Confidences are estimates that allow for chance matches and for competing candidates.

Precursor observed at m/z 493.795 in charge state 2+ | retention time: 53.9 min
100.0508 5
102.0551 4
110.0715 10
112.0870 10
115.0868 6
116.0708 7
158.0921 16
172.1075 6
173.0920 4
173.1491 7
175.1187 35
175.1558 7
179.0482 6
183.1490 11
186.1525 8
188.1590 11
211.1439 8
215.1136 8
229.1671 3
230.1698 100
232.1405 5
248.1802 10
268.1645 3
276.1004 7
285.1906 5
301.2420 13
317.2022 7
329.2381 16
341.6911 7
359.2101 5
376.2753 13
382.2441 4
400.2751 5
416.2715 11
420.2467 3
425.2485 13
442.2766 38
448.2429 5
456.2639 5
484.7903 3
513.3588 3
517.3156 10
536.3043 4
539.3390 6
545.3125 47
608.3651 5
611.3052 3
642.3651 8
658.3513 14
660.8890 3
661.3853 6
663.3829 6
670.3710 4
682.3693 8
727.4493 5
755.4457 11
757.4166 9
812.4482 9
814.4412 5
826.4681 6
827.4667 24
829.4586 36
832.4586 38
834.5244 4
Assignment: (tmt)-VSEPLGR
Probability correct: 99%
Formula: C40[13C]4H76N11[15N]O13
Bonds covered: 6 of 6
From protein: Deoxyribonuclease-1 (DNASE1, Q4AEE3)
Residues: 89-95
Protein's organism: Equus caballus
Neutral mass: 985.575 Da
Specificity: one end was not made by the enzyme
Order taken from the database: none
Identified fragments: 102.06 E immonium; 112.09 R-NH3 immonium; 158.09 y1-NH3; 175.12 y1; 215.11 y2-NH3; 230.17 tag ion; 232.14 y2; 268.16 int(PLG); 301.24 a1; 329.24 b1; 416.27 b2; 425.25 y4-NH3; 442.28 y4; 484.79 precursor-H2O 2+; 517.32 a3; 545.31 b3; 642.37 b4; 658.35 y6; 727.45 a5; 755.45 b5

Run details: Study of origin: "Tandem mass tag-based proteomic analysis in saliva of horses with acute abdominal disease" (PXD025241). This sample is of Equus caballus origin. Recorded for this sample: material: saliva; mixed conditions: acute abdominal disease and healthy horses with pooled internal standard. The digestion used trypsin. Instrument of acquisition: Q Exactive Plus.